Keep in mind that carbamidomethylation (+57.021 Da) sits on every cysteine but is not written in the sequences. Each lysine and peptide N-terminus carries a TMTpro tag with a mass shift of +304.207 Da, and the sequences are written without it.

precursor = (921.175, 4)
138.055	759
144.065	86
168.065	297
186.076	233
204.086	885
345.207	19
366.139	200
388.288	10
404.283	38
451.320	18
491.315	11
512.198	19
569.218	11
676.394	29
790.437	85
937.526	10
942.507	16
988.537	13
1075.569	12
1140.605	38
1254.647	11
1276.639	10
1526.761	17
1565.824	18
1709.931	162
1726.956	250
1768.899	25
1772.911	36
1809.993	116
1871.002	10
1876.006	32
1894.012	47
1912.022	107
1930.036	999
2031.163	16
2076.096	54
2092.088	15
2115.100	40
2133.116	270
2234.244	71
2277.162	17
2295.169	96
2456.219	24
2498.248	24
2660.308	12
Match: VSGQNPTSSNK, glycosylated (about 1955 Da of glycan, composition uncertain) (0.90)
Neutral mass: 3680.671 Da
Ion assignments:
y1 +K: 451.320
y6: 937.526
b1 +V: 404.283
b2 +S: 491.315
b4 +GQ: 676.394
b5 +N: 790.437
b7 +PT: 988.537
b8 +S: 1075.569
b10 +SN: 1276.639
ox HexNAc fragment: 138.055
ox HexNAc fragment: 144.065
ox HexNAc-2H2O: 168.065
ox HexNAc-H2O: 186.076
ox HexNAc: 204.086
ox HexHexNAc: 366.139
Y0: 1726.956
Y1: 1930.036
Y2: 2133.116
Y3: 2295.169

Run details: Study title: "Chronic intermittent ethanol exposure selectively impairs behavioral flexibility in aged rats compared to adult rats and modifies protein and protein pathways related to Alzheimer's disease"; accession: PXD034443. The sample comes from Rattus norvegicus. Conditions of this sample: material: hippocampus; time: aged (70 weeks old at start); tmt mix: ethanol gavage and water gavage rats; fraction: 1. Digestion of the proteins employed trypsin. Data acquired on Q Exactive HF.